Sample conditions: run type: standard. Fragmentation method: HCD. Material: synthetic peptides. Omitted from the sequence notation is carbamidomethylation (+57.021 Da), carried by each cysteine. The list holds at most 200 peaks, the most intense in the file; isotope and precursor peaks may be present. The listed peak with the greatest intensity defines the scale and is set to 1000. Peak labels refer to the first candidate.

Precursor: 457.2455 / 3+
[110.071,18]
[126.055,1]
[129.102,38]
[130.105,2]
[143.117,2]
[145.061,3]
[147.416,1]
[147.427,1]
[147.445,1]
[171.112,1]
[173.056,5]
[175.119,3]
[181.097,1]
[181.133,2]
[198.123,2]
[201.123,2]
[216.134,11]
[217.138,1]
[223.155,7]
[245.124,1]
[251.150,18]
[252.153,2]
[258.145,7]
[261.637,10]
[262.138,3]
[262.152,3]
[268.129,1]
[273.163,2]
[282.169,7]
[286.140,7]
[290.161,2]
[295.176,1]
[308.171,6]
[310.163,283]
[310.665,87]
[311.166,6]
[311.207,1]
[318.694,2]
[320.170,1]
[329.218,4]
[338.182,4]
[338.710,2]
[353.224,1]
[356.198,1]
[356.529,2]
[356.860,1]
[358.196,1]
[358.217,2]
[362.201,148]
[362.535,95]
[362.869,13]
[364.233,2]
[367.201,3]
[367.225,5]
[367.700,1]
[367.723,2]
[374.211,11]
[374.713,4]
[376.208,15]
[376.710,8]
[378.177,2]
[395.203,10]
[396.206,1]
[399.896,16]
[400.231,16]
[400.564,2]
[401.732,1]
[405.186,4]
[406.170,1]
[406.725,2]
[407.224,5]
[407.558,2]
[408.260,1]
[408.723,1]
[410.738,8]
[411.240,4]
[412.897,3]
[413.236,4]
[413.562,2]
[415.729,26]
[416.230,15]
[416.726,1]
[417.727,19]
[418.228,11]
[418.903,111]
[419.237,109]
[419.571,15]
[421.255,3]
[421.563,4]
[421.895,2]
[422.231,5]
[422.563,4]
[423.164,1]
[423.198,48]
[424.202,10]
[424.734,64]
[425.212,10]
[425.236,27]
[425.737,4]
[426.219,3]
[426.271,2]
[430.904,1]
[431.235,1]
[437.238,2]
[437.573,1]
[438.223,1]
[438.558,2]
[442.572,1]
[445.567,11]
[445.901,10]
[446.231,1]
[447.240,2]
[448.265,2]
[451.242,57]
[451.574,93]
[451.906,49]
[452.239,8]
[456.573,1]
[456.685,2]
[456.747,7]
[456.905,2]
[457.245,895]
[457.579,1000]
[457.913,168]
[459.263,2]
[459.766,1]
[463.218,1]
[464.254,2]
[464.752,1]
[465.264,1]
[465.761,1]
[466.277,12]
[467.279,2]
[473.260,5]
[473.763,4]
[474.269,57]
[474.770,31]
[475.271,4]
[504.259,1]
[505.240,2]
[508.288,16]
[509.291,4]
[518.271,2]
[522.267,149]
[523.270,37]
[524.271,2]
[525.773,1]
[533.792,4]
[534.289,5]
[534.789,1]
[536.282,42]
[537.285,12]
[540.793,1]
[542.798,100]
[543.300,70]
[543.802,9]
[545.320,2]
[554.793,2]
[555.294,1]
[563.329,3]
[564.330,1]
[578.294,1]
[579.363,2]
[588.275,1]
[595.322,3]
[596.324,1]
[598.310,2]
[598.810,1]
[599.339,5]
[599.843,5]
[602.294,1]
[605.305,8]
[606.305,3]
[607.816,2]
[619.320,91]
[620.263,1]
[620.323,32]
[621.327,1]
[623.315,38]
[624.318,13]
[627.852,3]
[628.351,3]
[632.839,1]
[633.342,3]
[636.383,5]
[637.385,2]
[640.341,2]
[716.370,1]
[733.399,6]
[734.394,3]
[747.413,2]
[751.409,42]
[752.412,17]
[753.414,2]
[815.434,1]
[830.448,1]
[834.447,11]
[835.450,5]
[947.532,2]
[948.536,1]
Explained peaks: 110.071 [imm H]; 143.117 [int. GI-CO]; 145.061 [a2]; 171.112 [int. GI]; 173.056 [b2]; 175.119 [y1]; 198.123 [int. SK-H2O]; 201.123 [int. LS]; 216.134 [int. SK]; 217.138 [int. SK isotope]; 223.155 [int. IH-CO]; 245.124 [y2-NH3]; 251.150 [int. IH]; 252.153 [int. IH isotope]; 258.145 [a3]; 261.637 [y4 2+]; 262.138 [y4 2+ isotope]; 262.152 [y2]; 268.129 [b3-H2O]; 286.140 [b3]; 308.171 [int. GIH]; 310.163 [y5 2+]; 310.665 [y5 2+ isotope]; 311.166 [y5 2+ 2nd isotope]; 311.207 [int. LSK-H2O]; 320.170 [int. HLS-H2O]; 329.218 [int. LSK]; 338.182 [int. HLS]; 362.201 [y9 3+]; 362.535 [y9 3+ isotope]; 362.869 [y9 3+ 2nd isotope]; 364.233 [int. IHL]; 367.201 [b7-H2O 2+]; 367.700 [b7-H2O 2+ isotope]; 374.211 [y6 2+]; 374.713 [y6 2+ isotope]; 376.208 [b7 2+]; 376.710 [b7 2+ isotope]; 395.203 [a4]; 396.206 [a4 isotope]; 399.896 [y10 3+]; 400.231 [y10 3+ isotope]; 400.564 [y10 3+ 2nd isotope]; 405.186 [b4-H2O]; 408.723 [y7-H2O 2+]; 415.729 [b8-H2O 2+]; 416.230 [b8-H2O 2+ isotope]; 417.727 [y7 2+]; 418.228 [y7 2+ isotope]; 418.903 [y11 3+]; 419.237 [y11 3+ isotope]; 419.571 [y11 3+ 2nd isotope]; 421.255 [int. GIHL]; 423.198 [b4]; 424.202 [b4 isotope]; 424.734 [b8 2+]; 425.212 [y3]; 425.236 [b8 2+ isotope]; 425.737 [b8 2+ 2nd isotope]; 426.219 [y3 isotope]; 426.271 [int. LSKP]; 451.242 [precursor-H2O 3+]; 451.574 [precursor-NH3 3+]; 451.906 [precursor-NH3 3+ isotope]; 452.239 [precursor-NH3 3+ 2nd isotope]; 457.245 [precursor 3+]; 457.579 [precursor 3+ isotope]; 457.913 [precursor 3+ 2nd isotope]; 464.254 [b9-H2O 2+]; 464.752 [b9-H2O 2+ isotope]; 465.264 [y8-H2O 2+]; 465.761 [y8-H2O 2+ isotope]; 466.277 [int. HLSK]; 467.279 [int. HLSK isotope]; 473.260 [b9 2+]; 473.763 [b9 2+ isotope]; 474.269 [y8 2+]; 474.770 [y8 2+ isotope]; 475.271 [y8 2+ 2nd isotope]; 504.259 [y4-H2O]; 505.240 [y4-NH3]; 508.288 [a5]; 509.291 [a5 isotope]; 518.271 [b5-H2O]; 522.267 [y4]; 523.270 [y4 isotope]; 524.271 [y4 2nd isotope]; 533.792 [y9-H2O 2+]; 534.289 [y9-NH3 2+]; 534.789 [y9-NH3 2+ isotope]; 536.282 [b5]; 537.285 [b5 isotope]; 542.798 [y9 2+]; 543.300 [y9 2+ isotope]; 543.802 [y9 2+ 2nd isotope]; 554.793 [b10 2+]; 555.294 [b10 2+ isotope]; 595.322 [a6]; 596.324 [a6 isotope]; 598.310 [b11 2+]; 598.810 [b11 2+ isotope]; 599.339 [y10 2+]; 599.843 [y10 2+ isotope]; 602.294 [y5-NH3]; 605.305 [b6-H2O]; 606.305 [b6-H2O isotope]; 619.320 [y5]; 620.323 [y5 isotope]; 621.327 [y5 2nd isotope]; 623.315 [b6]; 624.318 [b6 isotope]; 627.852 [y11 2+]; 628.351 [y11 2+ isotope]; 733.399 [b7-H2O]; 747.413 [y6]; 751.409 [b7]; 752.412 [b7 isotope]; 753.414 [b7 2nd isotope]; 830.448 [b8-H2O]; 834.447 [y7]; 835.450 [y7 isotope]; 947.532 [y8]; 948.536 [y8 isotope]
Call: DGIHLSKPPYSR
Confidence in the match: 0.99
Formula: C61H96N18O18
Calculated monoisotopic mass: 1368.7150 Da
Cleavages seen: 11 of 11
Measured neutral mass: 1368.715 Da
Order not fixed by the main ion series: none